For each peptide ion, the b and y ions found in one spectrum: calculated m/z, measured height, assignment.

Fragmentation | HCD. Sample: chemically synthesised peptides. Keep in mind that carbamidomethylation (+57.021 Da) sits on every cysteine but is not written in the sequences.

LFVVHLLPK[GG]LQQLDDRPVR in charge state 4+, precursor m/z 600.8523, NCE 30
175.119|90 <y1>
261.160|260 <b2>
264.174|130 <y4++>
298.681|30 <b5++>
321.688|340 <y5++>
355.223|40 <b6++>
360.228|60 <b3>
371.240|90 <y3>
379.201|10 <y6++>
435.743|40 <y7++>
459.297|10 <b4>
499.773|100 <y8++>
526.962|529 <y12+++>
563.802|230 <y9++>
564.657|30 <y13+++>
596.355|180 <b5>
620.344|340 <y10++>
642.368|110 <y5>
648.038|490 <y15+++>
681.060|90 <y16+++>
709.440|250 <b6>
714.083|80 <y17+++>
741.413|130 <y11++>
757.395|20 <y6>
763.106|220 <y18+++>
789.939|999 <y12++>
822.524|130 <b7>
846.481|470 <y13++>
903.023|410 <y14++>
971.553|120 <y15++>
1021.087|40 <y16++>

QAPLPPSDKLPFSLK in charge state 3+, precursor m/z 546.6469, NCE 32
147.113|30 <y1>
200.103|50 <b2>
260.197|20 <y2>
296.179|20 <y5++>
347.229|20 <y3>
410.240|30 <b4>
517.798|10 <y9++>
566.324|140 <y10++>
591.350|160 <y5>
614.850|999 <y11++>
671.392|20 <y12++>
704.434|40 <y6>
719.919|40 <y13++>
832.529|20 <y7>
947.556|10 <y8>
1034.588|30 <y9>
1131.641|70 <y10>
1228.694|40 <y11>

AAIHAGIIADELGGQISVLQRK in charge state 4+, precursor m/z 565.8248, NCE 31
147.113|10 <y1>
303.214|50 <y2>
317.687|20 <b7++>
365.732|20 <y6++>
374.229|40 <b8++>
393.224|80 <b4>
400.247|10 <y11+++>
409.748|20 <b9++>
422.274|50 <y7++>
431.272|80 <y3>
464.262|100 <b5>
486.303|30 <y8++>
514.814|110 <y9++>
521.283|300 <b6>
531.783|20 <b11++>
543.325|999 <y10++>
599.867|529 <y11++>
634.367|829 <b7>
643.425|110 <y5>
664.388|220 <y12++>
705.395|50 <b21+++>
721.902|450 <y13++>
730.457|450 <y6>
747.451|350 <b8>
757.420|340 <y14++>
813.962|20 <y15++>
818.488|90 <b9>
843.541|180 <y7>
933.515|130 <b10>
934.534|80 <y18++>
971.600|30 <y8>
1028.621|50 <y9>
1062.558|150 <b11>
1085.643|130 <y10>
1198.727|20 <y11>

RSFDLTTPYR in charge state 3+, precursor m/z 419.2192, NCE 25
175.119|70 <y1>
218.121|220 <y3++>
244.140|10 <b2>
253.622|30 <b4++>
268.645|80 <y4++>
310.164|10 <b5++>
338.182|90 <y2>
360.687|70 <b6++>
391.209|60 <b3>
435.235|999 <y3>
506.236|889 <b4>
536.283|460 <y4>
619.320|509 <b5>
637.330|250 <y5>
720.367|130 <b6>
821.415|40 <b7>

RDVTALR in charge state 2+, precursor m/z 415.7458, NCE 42
175.119|999 <y1>
272.135|220 <b2>
288.203|50 <y2>
359.240|80 <y3>
371.204|90 <b3>
460.288|160 <y4>
472.251|220 <b4>
543.289|340 <b5>
559.356|220 <y5>
656.373|60 <b6>
674.383|200 <y6>

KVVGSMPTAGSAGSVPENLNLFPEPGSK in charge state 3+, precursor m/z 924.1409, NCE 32
147.113|40 <y1>
228.171|20 <b2>
234.145|50 <y2>
291.166|50 <y3>
327.239|80 <b3>
384.261|30 <b4>
388.219|999 <y4>
464.750|40 <b10++>
471.293|50 <b5>
508.266|90 <b11++>
517.262|40 <y5>
543.784|30 <b12++>
572.295|50 <b13++>
602.333|270 <b6>
614.314|949 <y6>
615.811|50 <b14++>
665.345|30 <b15++>
713.872|20 <b16++>
721.370|300 <y13++>
761.383|470 <y7>
770.904|20 <y14++>
800.433|100 <b8>
871.471|150 <b9>
874.467|130 <y8>
891.956|30 <b19++>
928.492|90 <b10>
988.510|240 <y9>
1005.520|20 <b21++>
1015.524|100 <b11>
1086.561|60 <b12>
1101.594|80 <y10>
1143.583|60 <b13>
1215.637|90 <y11>
1230.615|130 <b14>
1312.655|80 <b27++>
1329.683|300 <b15>
1344.679|40 <y12>
1441.732|609 <y13>

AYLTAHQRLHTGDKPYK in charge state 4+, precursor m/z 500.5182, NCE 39
147.113|529 <y1>
235.108|410 <b2>
268.166|80 <y4++>
310.176|310 <y2>
348.192|20 <b3>
404.714|50 <y7++>
407.229|999 <y3>
448.246|30 <y11+++>
449.239|20 <b4>
471.251|30 <b8++>
473.243|220 <y8++>
493.932|340 <y12+++>
517.611|140 <y13+++>
529.785|30 <y9++>
531.615|20 <b14+++>
535.324|450 <y4>
551.294|230 <y14+++>
588.988|110 <y15+++>
607.836|130 <y10++>
650.351|50 <y5>
671.865|370 <y11++>
707.372|260 <y6>
740.394|300 <y12++>
775.913|250 <y13++>
808.420|340 <y7>
826.437|230 <y14++>
845.445|30 <b15++>
882.979|30 <y15++>
945.479|180 <y8>
1058.563|30 <y9>

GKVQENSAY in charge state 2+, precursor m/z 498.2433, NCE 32
182.081|999 <y1>
186.124|120 <b2>
253.118|100 <y2>
285.192|50 <b3>
372.188|70 <b7++>
413.251|50 <b4>
454.193|20 <y4>
542.293|70 <b5>
656.336|60 <b6>
743.368|170 <b7>
814.405|150 <b8>

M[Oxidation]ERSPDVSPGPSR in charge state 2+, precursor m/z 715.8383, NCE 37
175.119|200 <y1>
277.085|50 <b2>
359.204|40 <y3>
416.225|70 <y4>
433.186|60 <b3>
513.278|320 <y5>
577.799|380 <y11++>
600.310|250 <y6>
642.321|190 <y12++>
699.378|999 <y7>
732.298|290 <b6>
814.405|70 <y8>
911.458|470 <y9>
918.399|100 <b8>
998.490|350 <y10>
1072.473|40 <b10>

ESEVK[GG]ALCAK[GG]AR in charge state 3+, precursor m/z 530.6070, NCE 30
175.119|120 <y1>
217.082|90 <b2>
244.651|20 <y3++>
246.156|140 <y2>
280.169|50 <y4++>
346.124|40 <b3>
360.185|250 <y5++>
416.727|90 <y6++>
452.245|30 <y7++>
488.294|330 <y3>
559.331|649 <y4>
573.314|340 <y8++>
622.848|120 <y9++>
672.832|20 <b10++>
719.362|999 <y5>
730.886|50 <y11++>
758.368|30 <b6>
832.446|240 <y6>
871.452|20 <b7>
903.483|190 <y7>
1145.621|20 <y8>

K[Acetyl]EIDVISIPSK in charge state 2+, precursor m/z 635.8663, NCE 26
147.113|40 <y1>
234.145|40 <y2>
300.155|539 <b2>
331.198|999 <y3>
413.239|190 <b3>
444.282|80 <y4>
528.266|120 <b4>
531.314|210 <y5>
627.335|190 <b5>
644.398|250 <y6>
740.419|70 <b6>
743.466|120 <y7>
827.451|70 <b7>
858.493|350 <y8>
940.535|60 <b8>
971.577|599 <y9>
1100.620|110 <y10>